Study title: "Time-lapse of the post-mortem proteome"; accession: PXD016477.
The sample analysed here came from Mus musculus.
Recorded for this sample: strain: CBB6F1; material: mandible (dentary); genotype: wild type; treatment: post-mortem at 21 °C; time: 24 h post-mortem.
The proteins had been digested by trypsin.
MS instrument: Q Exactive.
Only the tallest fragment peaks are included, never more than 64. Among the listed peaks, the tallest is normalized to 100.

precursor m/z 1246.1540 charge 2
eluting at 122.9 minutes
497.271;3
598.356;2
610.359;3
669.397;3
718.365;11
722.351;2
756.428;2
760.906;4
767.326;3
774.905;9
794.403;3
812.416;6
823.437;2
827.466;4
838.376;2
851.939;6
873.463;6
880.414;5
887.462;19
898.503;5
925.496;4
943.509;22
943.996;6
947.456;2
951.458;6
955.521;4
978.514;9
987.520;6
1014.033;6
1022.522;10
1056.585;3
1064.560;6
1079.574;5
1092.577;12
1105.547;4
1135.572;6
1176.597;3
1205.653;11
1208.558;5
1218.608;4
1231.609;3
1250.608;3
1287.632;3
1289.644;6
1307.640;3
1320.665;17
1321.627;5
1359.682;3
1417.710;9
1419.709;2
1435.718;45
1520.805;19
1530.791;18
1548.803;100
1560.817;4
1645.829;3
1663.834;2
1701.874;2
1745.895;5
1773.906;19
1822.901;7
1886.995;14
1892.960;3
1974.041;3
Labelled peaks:
int. PGALSA: 497.271
b(6): 598.356
b(7): 669.397
b(15)²⁺: 718.365
b(8): 756.428
b(16)²⁺: 774.905
b(17)²⁺: 823.437
b(9): 827.466
b(18)²⁺: 851.939
b(19)²⁺: 887.462
b(10): 898.503
y(10)-H2O: 925.496
y(10): 943.509
b(20)²⁺: 943.996
b(11): 955.521
b(21)-H2O²⁺: 978.514
b(21)²⁺: 987.520
b(22)-H2O²⁺: 1014.033
y(11): 1056.585
b(23)²⁺: 1079.574
b(12): 1092.577
b(13): 1205.653
b(14): 1320.665
b(15)-H2O: 1417.710
b(15): 1435.718
a(16): 1520.805
b(16)-H2O: 1530.791
b(16): 1548.803
b(17): 1645.829
b(19): 1773.906
y(19): 1822.901
b(20): 1886.995
b(21): 1974.041
Putative peptide: KVADALASAAGHLDDLPGALSALSDL 99%
Modifications: none
Elemental formula: C108H179N29O38
Precursor mass error: -1.3 ppm
Bonds covered: 17 of 25
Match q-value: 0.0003
From protein: Hemoglobin subunit alpha (Hba, P01942)
Species: Mus musculus
Specificity: one end was not made by the enzyme
Residues the ladder does not order: K1-L6, A22-L23, S24-L26